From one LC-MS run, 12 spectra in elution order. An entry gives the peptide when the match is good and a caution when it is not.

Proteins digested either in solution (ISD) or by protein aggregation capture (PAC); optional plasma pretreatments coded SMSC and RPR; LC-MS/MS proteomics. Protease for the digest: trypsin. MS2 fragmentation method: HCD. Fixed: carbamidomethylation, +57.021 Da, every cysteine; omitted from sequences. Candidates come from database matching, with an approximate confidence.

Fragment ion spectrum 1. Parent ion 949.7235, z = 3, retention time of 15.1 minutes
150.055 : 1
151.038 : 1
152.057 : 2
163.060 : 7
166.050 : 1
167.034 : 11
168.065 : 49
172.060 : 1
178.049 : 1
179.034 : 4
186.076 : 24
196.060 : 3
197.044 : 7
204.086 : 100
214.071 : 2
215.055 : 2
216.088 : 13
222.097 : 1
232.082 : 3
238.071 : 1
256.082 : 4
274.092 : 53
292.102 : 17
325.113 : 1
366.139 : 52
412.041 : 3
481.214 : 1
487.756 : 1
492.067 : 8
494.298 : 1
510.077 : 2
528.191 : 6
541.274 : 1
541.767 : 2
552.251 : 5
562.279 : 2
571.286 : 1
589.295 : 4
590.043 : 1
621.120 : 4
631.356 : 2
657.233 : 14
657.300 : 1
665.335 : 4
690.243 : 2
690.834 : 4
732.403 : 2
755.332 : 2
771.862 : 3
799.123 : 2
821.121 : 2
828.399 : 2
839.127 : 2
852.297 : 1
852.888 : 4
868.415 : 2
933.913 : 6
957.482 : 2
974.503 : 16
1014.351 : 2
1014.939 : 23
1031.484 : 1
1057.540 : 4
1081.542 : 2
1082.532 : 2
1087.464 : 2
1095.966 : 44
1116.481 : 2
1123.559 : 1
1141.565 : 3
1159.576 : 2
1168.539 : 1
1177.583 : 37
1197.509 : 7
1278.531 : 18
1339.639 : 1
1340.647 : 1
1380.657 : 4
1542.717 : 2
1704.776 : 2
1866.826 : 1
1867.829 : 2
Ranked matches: {"N[Glycan:HexNAc3Hex6NeuAc1]QTHAIYK": "high, 90%"}
Calculated monoisotopic mass: 2846.1486 Da; Explained intensity: 65%; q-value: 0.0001
Fragment matches: ox HexNAc-2H2O (168.065), ox HexNAc-H2O (186.076), ox HexNAc (204.086), ox NeuAc-H2O (274.092), ox NeuAc (292.102), ox HexHexNAc (366.139), b4 (481.214), Y0^2 (487.756), y4 (494.298), ox Hex2HexNAc (528.191), b5 (552.251), Y1^2 (589.295), y5 (631.356), ox HexHexNAcNeuAc (657.233), b6 (665.335), Y2^2 (690.834), y6 (732.403), Y3^2 (771.862), b7 (828.399), Y4^2 (852.888), Y5^2 (933.913), Y0 (974.503), Y1 (1177.583), Y2 (1380.657), Y3 (1542.717), Y4 (1704.776), Y5 (1866.826), Y5 13C (1867.829)

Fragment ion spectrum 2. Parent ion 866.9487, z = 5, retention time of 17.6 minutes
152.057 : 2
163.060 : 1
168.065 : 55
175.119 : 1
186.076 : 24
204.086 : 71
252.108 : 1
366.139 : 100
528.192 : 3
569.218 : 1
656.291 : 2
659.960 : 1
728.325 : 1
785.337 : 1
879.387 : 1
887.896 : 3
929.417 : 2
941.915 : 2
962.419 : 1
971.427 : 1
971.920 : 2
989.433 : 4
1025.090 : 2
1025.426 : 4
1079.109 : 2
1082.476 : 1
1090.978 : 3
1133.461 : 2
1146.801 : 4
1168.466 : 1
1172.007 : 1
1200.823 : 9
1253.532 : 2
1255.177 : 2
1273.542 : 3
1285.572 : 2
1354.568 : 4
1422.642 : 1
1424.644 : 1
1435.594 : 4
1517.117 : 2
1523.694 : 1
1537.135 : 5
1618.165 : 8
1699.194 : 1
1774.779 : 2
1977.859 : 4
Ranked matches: {"N[Glycan:HexNAc7Hex7]HTHGACLVECPSHR": "high, 90%"}
Calculated monoisotopic mass: 4329.7041 Da; Explained intensity: 80%; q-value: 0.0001
Fragment matches: ox HexNAc-2H2O (168.065), y1 (175.119), ox HexNAc-H2O (186.076), ox HexNAc (204.086), b2 (252.108), ox HexHexNAc (366.139), ox Hex2HexNAc (528.192), y5 (656.291), Y1^3 (659.960), y6 (785.337), Y0^2 (887.896), Y1^2 (989.433), Y2^2 (1090.978), Y3^2 (1172.007), y11 (1285.572), y12 (1422.642), y13 (1523.694), Y0 (1774.779), Y1 (1977.859)

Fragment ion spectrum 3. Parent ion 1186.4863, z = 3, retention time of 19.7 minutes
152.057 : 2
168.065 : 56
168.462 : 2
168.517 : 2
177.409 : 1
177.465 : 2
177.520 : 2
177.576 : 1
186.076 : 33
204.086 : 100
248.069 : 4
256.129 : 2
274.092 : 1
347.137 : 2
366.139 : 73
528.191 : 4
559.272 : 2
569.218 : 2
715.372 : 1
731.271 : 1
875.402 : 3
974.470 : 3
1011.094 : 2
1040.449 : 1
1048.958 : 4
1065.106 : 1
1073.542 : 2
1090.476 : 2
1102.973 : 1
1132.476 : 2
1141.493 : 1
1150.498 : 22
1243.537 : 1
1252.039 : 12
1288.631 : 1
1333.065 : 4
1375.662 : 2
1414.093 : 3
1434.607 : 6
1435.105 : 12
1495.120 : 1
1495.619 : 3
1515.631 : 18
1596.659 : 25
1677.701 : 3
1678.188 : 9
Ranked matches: {"SCVCTN[Glycan:HexNAc4Hex4]SSQVVCRPEEGK": "high, 90%"}
Calculated monoisotopic mass: 3556.4373 Da; Explained intensity: 76%; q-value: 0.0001
Fragment matches: ox HexNAc-2H2O (168.065), ox HexNAc-H2O (186.076), ox HexNAc (204.086), b2 (248.069), b3 (347.137), ox HexHexNAc (366.139), ox Hex2HexNAc (528.191), y5 (559.272), y6 (715.372), y7 (875.402), y8 (974.470), Y0^2 (1048.958), y9 (1073.542), Y1^2 (1150.498), Y2^2 (1252.039), y11 (1288.631), Y3^2 (1333.065), y12 (1375.662), Y4^2 (1414.093), Y5^2 (1495.120), Y5^2 13C (1495.619)

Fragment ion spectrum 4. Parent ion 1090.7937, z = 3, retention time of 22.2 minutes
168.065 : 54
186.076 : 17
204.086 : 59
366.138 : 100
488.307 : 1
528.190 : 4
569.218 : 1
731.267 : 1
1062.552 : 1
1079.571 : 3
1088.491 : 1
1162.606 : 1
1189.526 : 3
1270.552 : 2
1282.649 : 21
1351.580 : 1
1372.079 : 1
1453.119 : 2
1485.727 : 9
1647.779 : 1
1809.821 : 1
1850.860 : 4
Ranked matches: not identified

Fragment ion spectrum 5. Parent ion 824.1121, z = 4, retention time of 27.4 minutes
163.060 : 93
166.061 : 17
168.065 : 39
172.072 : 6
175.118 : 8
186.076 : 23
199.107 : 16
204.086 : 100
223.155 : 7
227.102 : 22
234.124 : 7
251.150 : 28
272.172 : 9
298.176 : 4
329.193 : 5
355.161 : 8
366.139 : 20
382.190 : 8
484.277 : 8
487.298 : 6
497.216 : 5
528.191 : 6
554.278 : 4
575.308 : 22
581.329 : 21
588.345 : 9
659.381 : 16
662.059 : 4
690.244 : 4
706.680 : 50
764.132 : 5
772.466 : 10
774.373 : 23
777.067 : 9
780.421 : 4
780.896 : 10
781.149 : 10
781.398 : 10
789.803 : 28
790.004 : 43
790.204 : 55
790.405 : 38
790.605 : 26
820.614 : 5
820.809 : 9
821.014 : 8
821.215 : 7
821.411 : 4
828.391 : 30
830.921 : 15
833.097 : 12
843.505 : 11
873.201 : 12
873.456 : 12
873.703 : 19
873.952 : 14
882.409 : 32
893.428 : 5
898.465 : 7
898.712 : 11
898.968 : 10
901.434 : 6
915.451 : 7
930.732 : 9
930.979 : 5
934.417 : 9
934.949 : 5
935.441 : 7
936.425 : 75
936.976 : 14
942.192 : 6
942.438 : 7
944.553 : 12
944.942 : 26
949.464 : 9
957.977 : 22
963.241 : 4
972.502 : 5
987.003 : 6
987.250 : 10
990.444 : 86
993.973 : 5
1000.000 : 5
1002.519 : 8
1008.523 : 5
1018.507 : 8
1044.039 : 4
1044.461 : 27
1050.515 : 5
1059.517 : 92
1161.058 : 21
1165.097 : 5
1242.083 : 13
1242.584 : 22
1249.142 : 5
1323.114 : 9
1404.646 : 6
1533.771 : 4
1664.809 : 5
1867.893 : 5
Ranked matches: {"IHMDCSN[Glycan:HexNAc2Hex6]LTALATSKPR": "high, 90%"}
Calculated monoisotopic mass: 3292.4208 Da; Explained intensity: 44%; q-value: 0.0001
Fragment matches: ox HexNAc-2H2O (168.065), y1 (175.118), ox HexNAc-H2O (186.076), ox HexNAc (204.086), a2 (223.155), b2 (251.150), y2 (272.172), ox HexHexNAc (366.139), b3 (382.190), y4 (487.298), b4 (497.216), ox Hex2HexNAc (528.191), y5 (588.345), y6 (659.381), Y4^4 (662.059), Y1^3 (706.680), y7 (772.466), Y2^3 (774.373), Y3^3 (828.391), y8 (843.505), Y4^3 (882.409), y16^2 (901.434), Y5^3 (936.425), y9 (944.553), Y0^2 (957.977), Y1^2 (1059.517), Y2^2 (1161.058), Y3^2 (1242.083), Y3^2 13C (1242.584), Y4^2 (1323.114), y14 (1533.771), y15 (1664.809)

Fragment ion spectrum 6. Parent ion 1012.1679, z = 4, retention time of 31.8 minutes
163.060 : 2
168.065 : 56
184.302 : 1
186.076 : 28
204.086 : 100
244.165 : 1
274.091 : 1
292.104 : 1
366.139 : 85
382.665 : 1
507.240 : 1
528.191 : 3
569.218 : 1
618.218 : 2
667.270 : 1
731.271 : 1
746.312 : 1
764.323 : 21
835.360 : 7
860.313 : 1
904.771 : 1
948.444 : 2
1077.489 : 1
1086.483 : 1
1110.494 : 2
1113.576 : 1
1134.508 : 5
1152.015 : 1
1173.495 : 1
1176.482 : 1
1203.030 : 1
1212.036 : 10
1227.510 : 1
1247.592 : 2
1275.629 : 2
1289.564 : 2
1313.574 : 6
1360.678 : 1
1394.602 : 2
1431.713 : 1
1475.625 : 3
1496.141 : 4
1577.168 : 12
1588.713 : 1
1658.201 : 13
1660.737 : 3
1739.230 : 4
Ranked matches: {"GDHNDSYALLGELAPCGSTDK with an N-glycan of about 1826 Da, composition not settled": "high, 90%"}
Fragment matches: ox HexNAc-2H2O (168.065), ox HexNAc-H2O (186.076), ox HexNAc (204.086), b3-18 (292.104), ox HexHexNAc (366.139), y7^2 (382.665), y5 (507.240), ox Hex2HexNAc (528.191), internal PCGSTD (618.218), y6 (667.270), y7-18 (746.312), y7 (764.323), y8 (835.360), b8 (860.313), y9 (948.444), y10 (1077.489), b10 (1086.483), Y0^2 (1110.494), y11 (1134.508), Y1^2 (1212.036), y12 (1247.592), Y2^2 (1313.574), y13 (1360.678), Y3^2 (1394.602), y14 (1431.713), Y4^2 (1475.625)

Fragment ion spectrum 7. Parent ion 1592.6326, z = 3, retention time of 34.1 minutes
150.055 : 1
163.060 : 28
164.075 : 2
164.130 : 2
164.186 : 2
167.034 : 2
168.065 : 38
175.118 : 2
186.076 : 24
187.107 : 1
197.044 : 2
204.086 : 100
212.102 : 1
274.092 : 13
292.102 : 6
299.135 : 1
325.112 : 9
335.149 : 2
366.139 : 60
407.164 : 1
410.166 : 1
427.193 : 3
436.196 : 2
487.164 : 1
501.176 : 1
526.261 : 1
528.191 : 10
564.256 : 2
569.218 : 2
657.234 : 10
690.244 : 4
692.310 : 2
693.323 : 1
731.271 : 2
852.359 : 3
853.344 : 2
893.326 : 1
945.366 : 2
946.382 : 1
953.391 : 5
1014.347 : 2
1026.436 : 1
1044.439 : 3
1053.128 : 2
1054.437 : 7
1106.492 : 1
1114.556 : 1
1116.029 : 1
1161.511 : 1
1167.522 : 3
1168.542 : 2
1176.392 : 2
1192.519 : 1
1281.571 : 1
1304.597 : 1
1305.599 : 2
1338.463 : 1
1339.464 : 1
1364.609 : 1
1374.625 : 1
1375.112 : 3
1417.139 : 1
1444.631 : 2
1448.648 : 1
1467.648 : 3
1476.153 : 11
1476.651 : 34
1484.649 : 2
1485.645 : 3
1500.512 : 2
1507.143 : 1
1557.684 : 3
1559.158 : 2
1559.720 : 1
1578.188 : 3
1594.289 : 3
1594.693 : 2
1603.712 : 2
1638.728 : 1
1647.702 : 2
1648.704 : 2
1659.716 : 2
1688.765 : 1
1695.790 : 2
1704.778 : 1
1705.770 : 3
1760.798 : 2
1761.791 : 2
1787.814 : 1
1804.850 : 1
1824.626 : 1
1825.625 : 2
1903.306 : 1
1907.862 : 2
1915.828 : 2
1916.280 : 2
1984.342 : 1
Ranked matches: none found

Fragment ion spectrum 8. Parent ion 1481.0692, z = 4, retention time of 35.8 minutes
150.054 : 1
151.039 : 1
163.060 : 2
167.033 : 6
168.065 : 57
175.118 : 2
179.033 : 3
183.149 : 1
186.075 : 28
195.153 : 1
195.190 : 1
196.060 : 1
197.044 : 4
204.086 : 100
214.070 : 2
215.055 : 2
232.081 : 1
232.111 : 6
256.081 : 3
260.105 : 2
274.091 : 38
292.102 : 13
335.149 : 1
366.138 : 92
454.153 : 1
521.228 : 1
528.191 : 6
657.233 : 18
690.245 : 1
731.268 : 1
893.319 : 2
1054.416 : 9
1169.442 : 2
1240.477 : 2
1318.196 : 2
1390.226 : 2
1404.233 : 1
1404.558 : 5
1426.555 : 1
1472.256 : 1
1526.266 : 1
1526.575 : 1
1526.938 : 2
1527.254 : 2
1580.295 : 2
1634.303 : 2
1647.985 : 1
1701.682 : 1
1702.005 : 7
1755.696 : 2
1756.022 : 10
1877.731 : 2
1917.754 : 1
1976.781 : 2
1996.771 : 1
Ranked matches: unassigned

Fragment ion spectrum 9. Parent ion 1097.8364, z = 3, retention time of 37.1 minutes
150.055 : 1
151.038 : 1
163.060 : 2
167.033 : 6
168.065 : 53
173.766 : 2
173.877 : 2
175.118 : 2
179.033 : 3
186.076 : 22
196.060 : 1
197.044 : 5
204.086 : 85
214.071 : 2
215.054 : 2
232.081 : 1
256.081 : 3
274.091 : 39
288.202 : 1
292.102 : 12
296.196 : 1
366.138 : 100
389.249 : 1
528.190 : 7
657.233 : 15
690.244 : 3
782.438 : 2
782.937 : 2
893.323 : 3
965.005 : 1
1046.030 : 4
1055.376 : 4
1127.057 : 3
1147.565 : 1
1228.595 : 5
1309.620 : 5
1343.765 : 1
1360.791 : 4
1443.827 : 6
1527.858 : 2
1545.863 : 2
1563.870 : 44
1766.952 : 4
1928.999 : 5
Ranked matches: {"VITVQVANFTLR, glycosylated (about 1931 Da of glycan, composition uncertain)": "high, 90%"}
Fragment matches: ox HexNAc-2H2O (168.065), y1 (175.118), ox HexNAc-H2O (186.076), ox HexNAc (204.086), y2 (288.202), b3-18 (296.196), ox HexHexNAc (366.138), y3 (389.249), ox Hex2HexNAc (528.190), Y1^2 (782.438), Y1^2 13C (782.937), Y3^2 (965.005), Y4^2 (1046.030), Y5^2 (1127.057), Y0 (1360.791), Y1 (1563.870), Y2 (1766.952), Y3 (1928.999)

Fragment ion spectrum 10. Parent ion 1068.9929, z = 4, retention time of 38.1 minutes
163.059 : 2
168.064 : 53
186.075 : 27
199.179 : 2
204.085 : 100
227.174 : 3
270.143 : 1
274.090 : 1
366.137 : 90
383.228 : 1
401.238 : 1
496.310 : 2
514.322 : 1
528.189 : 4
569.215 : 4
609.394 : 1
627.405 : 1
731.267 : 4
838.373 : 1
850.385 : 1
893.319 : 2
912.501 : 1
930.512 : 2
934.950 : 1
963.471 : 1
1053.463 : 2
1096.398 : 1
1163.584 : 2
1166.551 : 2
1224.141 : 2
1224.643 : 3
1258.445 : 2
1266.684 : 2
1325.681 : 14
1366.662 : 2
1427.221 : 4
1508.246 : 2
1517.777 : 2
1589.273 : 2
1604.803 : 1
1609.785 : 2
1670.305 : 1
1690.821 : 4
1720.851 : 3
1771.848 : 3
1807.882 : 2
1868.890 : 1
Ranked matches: {"LLISSLSESPASVSILSQADN[Glycan:HexNAc5Hex5]TSK": "high, 90%"}
Calculated monoisotopic mass: 4271.9412 Da; Explained intensity: 89%; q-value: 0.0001
Fragment matches: ox HexNAc-2H2O (168.064), ox HexNAc-H2O (186.075), a2 (199.179), ox HexNAc (204.085), b2 (227.174), ox HexHexNAc (366.137), internal LISS (401.238), b5-18 (496.310), b5 (514.322), ox Hex2HexNAc (528.189), b6-18 (609.394), b6 (627.405), y8 (850.385), b9-18 (912.501), b9 (930.512), y9 (963.471), y11 (1163.584), Y0^2 (1224.141), Y0^2 13C (1224.643), b13-18 (1266.684), Y1^2 (1325.681), Y2^2 (1427.221), Y3^2 (1508.246), y15 (1517.777), Y4^2 (1589.273), y16 (1604.803), Y5^2 (1670.305)

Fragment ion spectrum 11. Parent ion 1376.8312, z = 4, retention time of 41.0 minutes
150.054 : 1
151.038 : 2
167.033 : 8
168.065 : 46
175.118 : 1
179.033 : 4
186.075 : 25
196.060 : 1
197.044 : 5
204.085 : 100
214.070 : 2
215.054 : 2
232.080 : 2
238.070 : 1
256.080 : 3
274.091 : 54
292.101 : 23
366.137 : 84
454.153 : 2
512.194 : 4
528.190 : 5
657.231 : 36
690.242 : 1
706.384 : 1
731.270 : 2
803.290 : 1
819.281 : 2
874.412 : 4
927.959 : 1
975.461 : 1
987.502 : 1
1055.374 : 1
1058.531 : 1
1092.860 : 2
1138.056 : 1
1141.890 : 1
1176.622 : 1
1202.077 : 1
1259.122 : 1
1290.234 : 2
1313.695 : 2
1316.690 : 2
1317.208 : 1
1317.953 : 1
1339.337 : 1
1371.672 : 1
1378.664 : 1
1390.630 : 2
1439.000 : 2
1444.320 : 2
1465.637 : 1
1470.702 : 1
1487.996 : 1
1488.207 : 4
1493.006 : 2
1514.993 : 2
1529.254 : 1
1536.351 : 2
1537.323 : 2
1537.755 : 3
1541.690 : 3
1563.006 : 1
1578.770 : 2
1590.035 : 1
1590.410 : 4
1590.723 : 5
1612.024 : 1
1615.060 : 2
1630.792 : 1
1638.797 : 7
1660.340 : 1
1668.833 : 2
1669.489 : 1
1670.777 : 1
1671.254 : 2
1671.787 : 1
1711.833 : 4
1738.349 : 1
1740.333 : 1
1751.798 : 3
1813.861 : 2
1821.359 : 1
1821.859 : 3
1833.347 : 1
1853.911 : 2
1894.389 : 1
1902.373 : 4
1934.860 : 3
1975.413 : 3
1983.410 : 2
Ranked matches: {"NISDGFDGIPDNVDAALALPAHSYSGR plus an N-glycan near 2732 Da; its composition is open": "high, 90%"}
Fragment matches: ox HexNAc-2H2O (168.065), y1 (175.118), ox HexNAc-H2O (186.075), ox HexNAc (204.085), ox NeuAc-H2O (274.091), ox NeuAc (292.101), ox HexHexNAc (366.137), ox Hex2HexNAc (528.190), ox HexHexNAcNeuAc (657.231), y8 (874.412), y9 (987.502), y10 (1058.531), y13 (1313.695), Y1^2 (1488.207), Y3^2 (1670.777), Y4^2 (1751.798), y18 (1853.911)

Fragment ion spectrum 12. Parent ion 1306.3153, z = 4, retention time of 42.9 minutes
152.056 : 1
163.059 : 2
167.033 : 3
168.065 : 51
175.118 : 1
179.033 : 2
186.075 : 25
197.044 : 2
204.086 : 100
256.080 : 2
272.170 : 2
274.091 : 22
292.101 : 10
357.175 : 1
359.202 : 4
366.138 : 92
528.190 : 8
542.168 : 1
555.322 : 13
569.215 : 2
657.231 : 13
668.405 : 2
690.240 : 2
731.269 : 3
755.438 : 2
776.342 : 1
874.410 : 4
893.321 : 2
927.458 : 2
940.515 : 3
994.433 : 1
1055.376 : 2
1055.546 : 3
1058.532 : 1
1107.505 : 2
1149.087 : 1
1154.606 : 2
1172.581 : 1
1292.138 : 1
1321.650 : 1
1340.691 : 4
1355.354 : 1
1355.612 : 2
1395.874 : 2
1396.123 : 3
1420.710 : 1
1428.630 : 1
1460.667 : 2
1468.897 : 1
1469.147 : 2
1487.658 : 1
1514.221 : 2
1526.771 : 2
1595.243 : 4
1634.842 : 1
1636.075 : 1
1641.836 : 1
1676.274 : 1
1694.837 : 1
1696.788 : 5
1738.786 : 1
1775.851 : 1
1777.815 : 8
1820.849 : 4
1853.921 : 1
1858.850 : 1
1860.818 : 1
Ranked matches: not identified